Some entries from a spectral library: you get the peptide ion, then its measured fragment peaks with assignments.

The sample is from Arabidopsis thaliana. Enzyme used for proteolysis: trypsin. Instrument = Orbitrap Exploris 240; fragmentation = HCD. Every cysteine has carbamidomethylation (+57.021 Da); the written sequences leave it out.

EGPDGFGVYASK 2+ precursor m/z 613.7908
120.081 34 imm. F
127.087 16
129.103 96 y1-H2O
130.087 25 y1-NH3
136.076 85 imm. Y
147.113 52 y1
159.113 24
169.061 15 b2-H2O
175.120 69
187.144 36
201.124 46
207.114 21
213.088 37 int PD
215.140 25
234.146 65 y2
266.115 28 b3-H2O
270.109 59 int GPD
276.135 17
305.183 54 y3
321.156 30
335.136 21
371.172 25
381.140 20 b4-H2O
438.161 36 b5-H2O
444.218 14
468.245 68 y4
520.756 54 y10(2+)
539.225 23
578.271 19
595.299 68
596.288 66
624.341 100 y6
642.251 18 b7-H2O
763.370 20
771.406 33 y7
776.375 26
777.379 58
828.429 71 y8
878.425 35
943.455 52 y9
Confidence in the match: 99%